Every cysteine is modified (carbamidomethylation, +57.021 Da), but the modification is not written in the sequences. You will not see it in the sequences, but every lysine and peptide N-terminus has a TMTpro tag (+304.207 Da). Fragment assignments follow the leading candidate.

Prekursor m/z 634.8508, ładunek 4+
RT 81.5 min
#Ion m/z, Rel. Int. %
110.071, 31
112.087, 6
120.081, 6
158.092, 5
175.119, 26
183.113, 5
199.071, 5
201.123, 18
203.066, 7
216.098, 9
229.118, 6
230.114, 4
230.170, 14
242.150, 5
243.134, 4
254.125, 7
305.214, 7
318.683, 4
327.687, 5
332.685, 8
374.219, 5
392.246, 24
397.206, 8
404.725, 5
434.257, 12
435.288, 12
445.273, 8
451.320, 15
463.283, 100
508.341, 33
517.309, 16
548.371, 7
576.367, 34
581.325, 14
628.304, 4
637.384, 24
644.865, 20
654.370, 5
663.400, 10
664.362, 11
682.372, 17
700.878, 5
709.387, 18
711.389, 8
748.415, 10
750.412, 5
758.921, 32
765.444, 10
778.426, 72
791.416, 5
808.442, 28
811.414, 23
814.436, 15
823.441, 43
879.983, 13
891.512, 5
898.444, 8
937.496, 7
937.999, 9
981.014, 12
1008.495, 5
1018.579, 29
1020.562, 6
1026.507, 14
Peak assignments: 175.12 [y1+], 517.31 [y4+], 654.37 [y5+], 327.69 [y5++], 711.39 [y6+], 808.44 [y7+], 404.73 [y7++], 1018.58 [y9+], 644.87 [y11++], 709.39 [y12++], 758.92 [y13++], 823.44 [y14++], 879.98 [y15++], 937.50 [y16++], 981.01 [y17++], 392.25 [b1+], 463.28 [b2+], 576.37 [b3+], 663.40 [b4+], 778.43 [b5+], 891.51 [b6+], 1020.56 [b7+], 158.09 [y1-NH3+], 318.68 [y5-H2O++], 791.42 [y7-NH3+], 700.88 [y12-NH3++], 814.44 [y14-H2O++], 445.27 [b2-H2O+], 435.29 [a2+], 548.37 [a3+], 183.11 [IS-H2O internal], 201.12 [IS internal], 203.07 [SD internal], 229.12 [DI internal], 230.11 [TQ internal], 242.15 [QL internal], 243.13 [IE internal], 110.07 [imm(H)], 112.09 [imm(R-NH3)], 305.21 [tag ion], 938.00 [y16++ 13C]
Peptide call: SAISDIEVENRPLPGHTQLR
How sure: 99%
Not ruled out: n/a
PTMs: only the fixed ones
Molecular formula: C103[13C]7H183N31[15N]2O35
Calculated monoisotopic mass: 2535.3730 Da
Precursor mass error: +0.4 ppm
Explained intensity: 72%
Source protein: Valine--tRNA ligase, mitochondrial (VARS2, Q5ST30)
Location: 285-304
Taxon: Homo sapiens
Order taken from the database: N10-R11, P12-L13, T17-L19
Likely interfering peptide: EFTESQLQEGK [z=3] - 451.32 [y1+], 508.34 [y2+], 581.33 [b2+], 637.38 [y3+], 682.37 [b3+], 765.44 [y4+], 811.41 [b4+], 898.44 [b5+], 1026.51 [b6+]

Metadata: Derived from Homo sapiens. Protein cleavage by trypsin. Spectra were recorded on Orbitrap Exploris 480 using HCD fragmentation.